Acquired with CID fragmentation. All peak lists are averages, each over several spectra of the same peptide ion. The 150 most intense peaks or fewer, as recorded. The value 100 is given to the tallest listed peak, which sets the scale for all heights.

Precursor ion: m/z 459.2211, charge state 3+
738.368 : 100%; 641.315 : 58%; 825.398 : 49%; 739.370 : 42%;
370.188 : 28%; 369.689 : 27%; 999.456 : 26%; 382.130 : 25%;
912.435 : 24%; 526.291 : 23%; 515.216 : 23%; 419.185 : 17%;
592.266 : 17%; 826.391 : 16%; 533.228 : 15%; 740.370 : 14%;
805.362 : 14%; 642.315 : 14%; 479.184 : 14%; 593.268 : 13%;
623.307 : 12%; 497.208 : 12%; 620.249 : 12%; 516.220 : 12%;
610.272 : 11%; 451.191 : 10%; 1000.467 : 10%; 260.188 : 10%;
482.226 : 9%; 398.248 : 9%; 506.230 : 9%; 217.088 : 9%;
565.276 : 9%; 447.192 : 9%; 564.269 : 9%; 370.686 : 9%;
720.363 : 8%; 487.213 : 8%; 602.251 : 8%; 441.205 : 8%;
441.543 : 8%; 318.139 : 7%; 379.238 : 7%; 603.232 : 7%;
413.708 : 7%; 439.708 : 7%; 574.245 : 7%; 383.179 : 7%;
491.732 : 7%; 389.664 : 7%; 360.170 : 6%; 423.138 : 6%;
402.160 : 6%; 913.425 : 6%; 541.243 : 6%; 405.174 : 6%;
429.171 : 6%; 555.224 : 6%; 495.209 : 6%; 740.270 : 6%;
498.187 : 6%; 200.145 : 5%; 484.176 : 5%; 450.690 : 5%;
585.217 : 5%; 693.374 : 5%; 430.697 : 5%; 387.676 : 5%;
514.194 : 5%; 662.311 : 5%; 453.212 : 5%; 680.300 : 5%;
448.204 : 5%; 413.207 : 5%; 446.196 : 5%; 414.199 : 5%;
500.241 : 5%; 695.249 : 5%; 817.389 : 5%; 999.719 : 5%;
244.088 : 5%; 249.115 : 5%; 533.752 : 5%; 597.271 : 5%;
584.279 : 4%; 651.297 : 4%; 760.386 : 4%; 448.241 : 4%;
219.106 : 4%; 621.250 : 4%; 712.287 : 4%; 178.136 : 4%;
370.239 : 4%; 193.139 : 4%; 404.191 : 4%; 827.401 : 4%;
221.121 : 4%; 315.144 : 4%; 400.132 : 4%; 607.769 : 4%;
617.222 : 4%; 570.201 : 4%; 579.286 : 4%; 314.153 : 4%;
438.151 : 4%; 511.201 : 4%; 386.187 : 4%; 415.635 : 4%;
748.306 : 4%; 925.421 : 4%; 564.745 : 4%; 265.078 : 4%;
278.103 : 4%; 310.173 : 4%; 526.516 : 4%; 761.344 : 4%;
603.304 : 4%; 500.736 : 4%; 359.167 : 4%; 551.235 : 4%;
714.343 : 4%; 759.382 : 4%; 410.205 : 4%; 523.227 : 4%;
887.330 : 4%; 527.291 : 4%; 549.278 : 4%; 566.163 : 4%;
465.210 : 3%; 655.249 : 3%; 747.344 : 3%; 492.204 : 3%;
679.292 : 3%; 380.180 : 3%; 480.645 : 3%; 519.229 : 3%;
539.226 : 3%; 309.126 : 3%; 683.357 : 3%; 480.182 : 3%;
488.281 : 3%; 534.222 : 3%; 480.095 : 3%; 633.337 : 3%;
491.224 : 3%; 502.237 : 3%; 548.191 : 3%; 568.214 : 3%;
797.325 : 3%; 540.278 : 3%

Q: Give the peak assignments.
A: 221.121 = int(TF-CO) | 249.115 = int(TF) | 260.188 = y2 | 359.167 = b3-H2O | 369.689 = y6²⁺ | 379.238 = y3-H2O | 382.130 = int(DEH) | 404.191 = y7-H2O²⁺ | 413.207 = y7²⁺ | 446.196 = b4-H2O | 447.192 = b4-NH3 | 448.204 = y8-NH3²⁺ | 453.212 = parent-H2O³⁺ | 479.184 = int(PDEH) | 480.182 = int(PDEH)+i | 491.224 = y9-H2O²⁺ | 491.732 = y9-NH3²⁺ | 495.209 = int(DEHL) | 500.241 = y9²⁺ | 500.736 = y9²⁺+i | 526.291 = y4 | 527.291 = y4+i | 533.228 = b5-H2O | 534.222 = b5-NH3 | 551.235 = b5 | 592.266 = int(PDEHL) | 593.268 = int(PDEHL)+i | 620.249 = b6-H2O | 621.250 = b6-H2O+i | 623.307 = y5-H2O | 641.315 = y5 | 642.315 = y5+i | 720.363 = y6-H2O | 738.368 = y6 | 739.370 = y6+i | 740.370 = y6+2i | 825.398 = y7 | 826.391 = y7+i | 827.401 = y7+2i | 912.435 = y8 | 913.425 = y8+i | 999.456 = y9 | 1000.467 = y9+i

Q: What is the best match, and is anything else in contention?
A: QTFSSSPDEHLK
Confidence in the match: high, 99%

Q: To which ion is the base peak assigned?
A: The ion y6 gives the peak at m/z 738.368; it corresponds to the last 6 residues (PDEHLK), charge 1+.

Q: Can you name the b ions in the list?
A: b5.

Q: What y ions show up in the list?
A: y2, y4, y5, y6, y7, y8 and y9.

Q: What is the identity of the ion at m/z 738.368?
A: Peak m/z 738.368 -> y6: the last 6 residues (PDEHLK), charge 1+.